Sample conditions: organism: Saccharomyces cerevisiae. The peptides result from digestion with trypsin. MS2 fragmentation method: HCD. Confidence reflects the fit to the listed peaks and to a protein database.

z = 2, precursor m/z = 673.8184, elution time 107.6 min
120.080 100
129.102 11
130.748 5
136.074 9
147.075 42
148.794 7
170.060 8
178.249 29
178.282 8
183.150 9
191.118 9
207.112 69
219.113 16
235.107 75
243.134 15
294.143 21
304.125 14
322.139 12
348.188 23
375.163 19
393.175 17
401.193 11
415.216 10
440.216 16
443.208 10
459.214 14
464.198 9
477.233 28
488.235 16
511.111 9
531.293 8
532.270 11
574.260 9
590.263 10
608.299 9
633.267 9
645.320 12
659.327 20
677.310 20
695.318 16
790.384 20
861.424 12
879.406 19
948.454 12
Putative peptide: SFIEMSLASSFAG
Match probability: 99%
Molecular formula: C60H91N13O20S | Calculated monoisotopic mass: 1345.6224 Da | Precursor mass error: -0.1 ppm | Cleavages seen: 5 of 12 | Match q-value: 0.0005 | Order taken from the database: S1-F2, M5-S10, A12-G13
Fragment annotation:
- imm. F, 120.080
- b2+, 235.107
- a2+, 207.112
- y2+, 147.075
- b4+, 477.233
- b3+, 348.188
- y3+, 294.143
- b7-H2O+, 790.384
- internal-ASSF, 393.175
- internal-FA, 219.113
- internal-IE, 243.134
- b4-H2O+, 459.214
- b9-H2O+, 948.454
- b8-H2O+, 861.424
- internal-SSF, 322.139
- b5-H2O+, 590.263
- internal-FA-CO, 191.118